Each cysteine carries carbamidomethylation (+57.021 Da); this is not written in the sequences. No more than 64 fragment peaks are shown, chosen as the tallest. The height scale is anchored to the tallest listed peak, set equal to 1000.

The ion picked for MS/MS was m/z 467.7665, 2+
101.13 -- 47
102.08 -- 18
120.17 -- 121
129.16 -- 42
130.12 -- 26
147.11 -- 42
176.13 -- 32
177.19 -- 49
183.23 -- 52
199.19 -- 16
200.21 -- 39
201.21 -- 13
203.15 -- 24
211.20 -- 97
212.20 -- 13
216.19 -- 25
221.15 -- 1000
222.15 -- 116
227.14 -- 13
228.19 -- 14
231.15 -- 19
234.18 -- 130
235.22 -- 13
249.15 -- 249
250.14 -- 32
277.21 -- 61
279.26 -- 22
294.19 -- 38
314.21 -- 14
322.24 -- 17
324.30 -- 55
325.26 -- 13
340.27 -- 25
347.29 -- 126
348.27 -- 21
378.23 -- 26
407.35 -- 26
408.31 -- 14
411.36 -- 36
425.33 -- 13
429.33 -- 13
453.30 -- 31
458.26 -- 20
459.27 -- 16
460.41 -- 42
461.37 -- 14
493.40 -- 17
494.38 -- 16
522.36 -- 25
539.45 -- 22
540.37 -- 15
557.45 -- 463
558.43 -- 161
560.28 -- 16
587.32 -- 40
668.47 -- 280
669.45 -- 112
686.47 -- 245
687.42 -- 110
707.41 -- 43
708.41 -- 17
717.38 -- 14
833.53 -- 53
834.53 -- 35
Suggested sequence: TFEPLLSK, 99%
Modified residues: none
Calculated mass: 933.5171 Da
Error: +1.4 ppm
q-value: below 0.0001
Protein's organism: Nitrosopumilus maritimus
Measured neutral mass: 933.518 Da
Interpreted peaks:
147.11  y1
234.18  y2
347.29  y3
460.41  y4
557.45  y5
279.26  y5++
686.47  y6
833.53  y7
249.15  b2
378.23  b3
129.16  y1-H2O
216.19  y2-H2O
539.45  y5-H2O
668.47  y6-H2O
221.15  a2
120.17  imm(F)
461.37  y4 M+1
558.43  y5 M+1
687.42  y6 M+1
834.53  y7 M+1

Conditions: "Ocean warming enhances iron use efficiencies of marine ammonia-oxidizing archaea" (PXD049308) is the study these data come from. Source organism: Nitrosopumilus maritimus SCM1. Sample conditions: strain: SCM1; material: whole cells; medium: trace metal clean medium with 1 mM ammonia. Proteolysis: trypsin. Analysis was carried out on Orbitrap Fusion. MS2 resolution: low (0.5 m/z tolerance).